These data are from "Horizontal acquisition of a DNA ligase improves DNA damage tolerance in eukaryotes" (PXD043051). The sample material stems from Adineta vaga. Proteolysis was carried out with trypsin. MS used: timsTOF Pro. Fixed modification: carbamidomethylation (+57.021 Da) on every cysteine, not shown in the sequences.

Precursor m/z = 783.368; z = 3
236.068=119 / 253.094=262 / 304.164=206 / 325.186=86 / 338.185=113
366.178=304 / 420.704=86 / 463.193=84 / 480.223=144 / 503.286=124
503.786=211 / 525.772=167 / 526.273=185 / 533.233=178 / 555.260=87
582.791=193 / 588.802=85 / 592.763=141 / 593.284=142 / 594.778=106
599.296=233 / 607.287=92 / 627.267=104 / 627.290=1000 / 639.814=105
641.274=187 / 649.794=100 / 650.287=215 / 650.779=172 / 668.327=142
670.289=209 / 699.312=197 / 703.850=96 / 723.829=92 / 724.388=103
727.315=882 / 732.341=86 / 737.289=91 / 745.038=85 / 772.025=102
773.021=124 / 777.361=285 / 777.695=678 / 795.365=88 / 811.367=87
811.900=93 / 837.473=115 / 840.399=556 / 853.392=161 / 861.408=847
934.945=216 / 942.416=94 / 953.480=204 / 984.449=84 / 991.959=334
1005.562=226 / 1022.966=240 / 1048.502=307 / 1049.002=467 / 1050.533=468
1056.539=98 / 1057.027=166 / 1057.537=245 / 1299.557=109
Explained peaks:
b2	253.094
y2	304.164
internal-NPL	325.186
a3	338.185
b3	366.178
y7^2	420.704
b4-NH3	463.193
b4	480.223
y9^2	525.772
y9^2 isotope	526.273
y4	533.233
y10^2	582.791
b11^2	592.763
a5	599.296
b5	627.290
y11^2	639.814
b12-NH3^2	641.274
b12^2	649.794
y12^2	668.327
y5	670.289
y13^2	703.850
y6	727.315
p-H2O^3	777.361
p-NH3^3	777.695
b7	811.367
y7	840.399
y16^2	861.408
y17^2	934.945
b8	942.416
y8	953.480
y18^2	991.959
b19^2	1022.966
y19^2	1048.502
y19^2 isotope	1049.002
y9	1050.533
Proposed sequence: DHINFPSMAGNNPLIGHNDER (confidence 0.99)
Modifications: none | Calculated mass: 2347.0764 Da | Observed mass: 2347.082 Da | Residues whose order the peaks leave open: D1-H2, P6-S7, N18-D19, E20-R21